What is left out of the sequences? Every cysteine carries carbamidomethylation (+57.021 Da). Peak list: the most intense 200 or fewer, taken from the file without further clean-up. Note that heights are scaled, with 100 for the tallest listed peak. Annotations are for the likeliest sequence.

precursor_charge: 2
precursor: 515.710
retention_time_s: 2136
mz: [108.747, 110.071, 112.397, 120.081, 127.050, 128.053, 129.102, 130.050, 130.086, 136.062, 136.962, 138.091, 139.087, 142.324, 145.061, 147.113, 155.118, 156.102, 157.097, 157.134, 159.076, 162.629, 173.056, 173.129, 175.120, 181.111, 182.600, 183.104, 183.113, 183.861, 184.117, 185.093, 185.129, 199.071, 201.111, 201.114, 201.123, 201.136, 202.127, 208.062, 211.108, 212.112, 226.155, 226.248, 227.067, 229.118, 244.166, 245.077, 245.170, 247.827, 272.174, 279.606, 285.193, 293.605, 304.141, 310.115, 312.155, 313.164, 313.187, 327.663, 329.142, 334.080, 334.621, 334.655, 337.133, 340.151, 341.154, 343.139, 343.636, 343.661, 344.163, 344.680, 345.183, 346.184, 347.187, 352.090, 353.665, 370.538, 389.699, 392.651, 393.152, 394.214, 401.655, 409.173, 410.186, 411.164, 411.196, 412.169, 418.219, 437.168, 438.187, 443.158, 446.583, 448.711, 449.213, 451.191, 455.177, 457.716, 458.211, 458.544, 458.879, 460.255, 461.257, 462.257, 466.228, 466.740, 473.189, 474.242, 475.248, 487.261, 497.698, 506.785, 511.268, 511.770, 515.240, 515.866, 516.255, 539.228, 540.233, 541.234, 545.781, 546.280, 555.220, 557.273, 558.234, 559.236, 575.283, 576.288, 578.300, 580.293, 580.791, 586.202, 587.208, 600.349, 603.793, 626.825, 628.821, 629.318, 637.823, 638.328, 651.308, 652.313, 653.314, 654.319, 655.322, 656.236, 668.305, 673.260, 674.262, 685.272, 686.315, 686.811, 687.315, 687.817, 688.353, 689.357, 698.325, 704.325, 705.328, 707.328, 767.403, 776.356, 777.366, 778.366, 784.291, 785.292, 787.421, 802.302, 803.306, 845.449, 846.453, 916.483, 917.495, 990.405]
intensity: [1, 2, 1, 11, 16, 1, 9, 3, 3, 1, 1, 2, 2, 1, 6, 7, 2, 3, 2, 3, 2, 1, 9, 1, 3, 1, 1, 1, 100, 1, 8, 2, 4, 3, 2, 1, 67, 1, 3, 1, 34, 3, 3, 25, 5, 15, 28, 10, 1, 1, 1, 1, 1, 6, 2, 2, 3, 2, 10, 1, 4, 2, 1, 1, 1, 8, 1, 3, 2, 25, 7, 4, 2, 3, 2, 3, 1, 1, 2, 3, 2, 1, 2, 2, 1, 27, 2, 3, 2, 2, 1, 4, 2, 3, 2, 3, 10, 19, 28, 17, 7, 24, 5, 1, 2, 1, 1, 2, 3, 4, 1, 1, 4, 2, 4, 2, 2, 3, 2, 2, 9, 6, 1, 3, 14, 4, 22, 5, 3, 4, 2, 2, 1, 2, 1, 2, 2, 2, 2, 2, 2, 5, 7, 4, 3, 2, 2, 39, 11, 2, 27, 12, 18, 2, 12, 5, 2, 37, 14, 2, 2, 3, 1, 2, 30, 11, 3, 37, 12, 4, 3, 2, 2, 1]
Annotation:
147.113	y1
244.166	y2
411.164	y3
558.234	y4
673.260	y5
337.133	y5^2
802.302	y6
401.655	y6^2
451.191	y7^2
229.118	b2
473.189	b4
129.102	y1-H2O
130.086	y1-NH3
226.155	y2-H2O
313.187	y3-H3PO4
393.152	y3-H2O
460.255	y4-H3PO4
575.283	y5-H3PO4
656.236	y5-NH3
704.325	y6-H3PO4
784.291	y6-H2O
392.651	y6-H2O^2
211.108	b2-H2O
340.151	b3-H2O
455.177	b4-H2O
201.123	a2
227.067	int(ED-H2O)
245.077	int(ED)
120.081	immonium F
202.127	a2 M+1
212.112	b2-H2O M+1
245.170	y2 M+1
341.154	b3-H2O M+1
412.169	y3 M+1
461.257	y4-H3PO4 M+1
462.257	y4-H3PO4 M+2
559.236	y4 M+1
576.288	y5-H3PO4 M+1
674.262	y5 M+1
705.328	y6-H3PO4 M+1
785.292	y6-H2O M+1
803.306	y6 M+1
Candidate sequences:
* EVEDFS[Phospho]PK - 99%
Modifications: phosphorylation on S6
Intensity explained: 47%
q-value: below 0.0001
Order not fixed by the main ion series: none

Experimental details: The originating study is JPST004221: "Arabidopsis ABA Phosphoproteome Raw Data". Species sampled: Arabidopsis thaliana. Experimental condition: strain: Col-0; genotype: wild type; material: shoot; treatment: abscisic acid (ABA); dose: 50 µM; time: 90 min; extract: phosphopeptide enrichment (HAMMOC). Digestion of the proteins employed trypsin. Acquisition: HCD on Q Exactive.